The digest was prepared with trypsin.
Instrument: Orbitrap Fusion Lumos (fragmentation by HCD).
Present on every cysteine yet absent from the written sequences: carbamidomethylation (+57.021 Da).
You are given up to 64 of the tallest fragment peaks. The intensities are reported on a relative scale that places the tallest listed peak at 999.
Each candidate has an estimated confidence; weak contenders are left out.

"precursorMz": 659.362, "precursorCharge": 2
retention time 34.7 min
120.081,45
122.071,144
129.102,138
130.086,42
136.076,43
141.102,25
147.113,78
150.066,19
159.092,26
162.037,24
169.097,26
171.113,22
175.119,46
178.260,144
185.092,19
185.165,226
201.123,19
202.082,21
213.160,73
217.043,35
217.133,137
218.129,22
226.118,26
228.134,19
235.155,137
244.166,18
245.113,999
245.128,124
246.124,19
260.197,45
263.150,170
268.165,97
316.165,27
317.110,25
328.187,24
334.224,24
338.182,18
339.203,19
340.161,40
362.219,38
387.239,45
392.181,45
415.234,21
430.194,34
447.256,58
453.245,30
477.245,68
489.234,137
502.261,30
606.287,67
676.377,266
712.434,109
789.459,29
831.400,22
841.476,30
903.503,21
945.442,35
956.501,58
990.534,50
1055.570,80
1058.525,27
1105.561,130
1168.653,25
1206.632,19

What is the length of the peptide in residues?
Peptide length = 11 residues.

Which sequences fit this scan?
VIDSNIPLQYR
Reliability: 99%

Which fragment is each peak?
y5 (676.377); a2 (185.165); y9 (1105.561); b2 (213.160); y8 (990.534); y1 (175.119); imm Y (136.076); y6 (789.459); b3 (328.187); y7 (903.503); y2 (338.182)

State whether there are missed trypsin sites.
Zero missed sites.

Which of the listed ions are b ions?
b2 and b3.

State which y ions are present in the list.
y1, y2, y5, y6, y7, y8 and y9.

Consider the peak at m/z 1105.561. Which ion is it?
Ion: y9. m/z: 1105.561. Corresponds to the last 9 residues (DSNIPLQYR), charge 1+.